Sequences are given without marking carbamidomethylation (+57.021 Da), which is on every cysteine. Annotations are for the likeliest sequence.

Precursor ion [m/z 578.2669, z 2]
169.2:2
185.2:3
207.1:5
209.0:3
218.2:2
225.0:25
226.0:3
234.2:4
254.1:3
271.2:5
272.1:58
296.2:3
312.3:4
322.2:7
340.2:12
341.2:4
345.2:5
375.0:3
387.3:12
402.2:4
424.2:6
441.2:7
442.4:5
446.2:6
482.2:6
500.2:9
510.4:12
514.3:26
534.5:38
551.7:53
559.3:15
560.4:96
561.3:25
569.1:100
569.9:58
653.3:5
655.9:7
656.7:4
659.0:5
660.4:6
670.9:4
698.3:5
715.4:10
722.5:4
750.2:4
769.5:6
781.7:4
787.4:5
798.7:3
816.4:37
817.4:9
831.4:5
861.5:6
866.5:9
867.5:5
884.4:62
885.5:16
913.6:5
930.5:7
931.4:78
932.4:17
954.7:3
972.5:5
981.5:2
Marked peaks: y1 185.2; y2 272.1; y3 387.3; y4 500.2; y6 715.4; y7 816.4; y8 931.4; b2 225.0; b3 340.2; b4 441.2; b8 884.4; y2-H2O 254.1; y4-H2O 482.2; y6-NH3 698.3; b2-H2O 207.1; b3-H2O 322.2; b8-H2O 866.5; a3 312.3; p-H2O++ 569.1; y7 isotope 817.4; b8-H2O isotope 867.5; b8 isotope 885.5; y8 isotope 932.4
Match: SHDTNTIDSR(+10.01), confident, 99%
Share of listed intensity explained: 52%
Bond coverage: 7 of 9
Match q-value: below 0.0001
Protein: Probable quinol oxidase subunit 3 (qoxC, Q99V38)
Protein positions: 2-11
Observed mass: 1154.519 Da

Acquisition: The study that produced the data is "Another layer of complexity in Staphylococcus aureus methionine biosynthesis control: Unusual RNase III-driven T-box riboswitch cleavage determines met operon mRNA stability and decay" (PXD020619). The specimen is from Staphylococcus aureus subsp. aureus str. Newman. Experimental condition: strain: Newman; material: cells; medium: chemically defined medium without methionine; treatment: methionine addition after methionine deprivation; dose: 10 mM methionine. Digestion protease: trypsin. Fragment masses are of low resolution, good to about 0.5 m/z.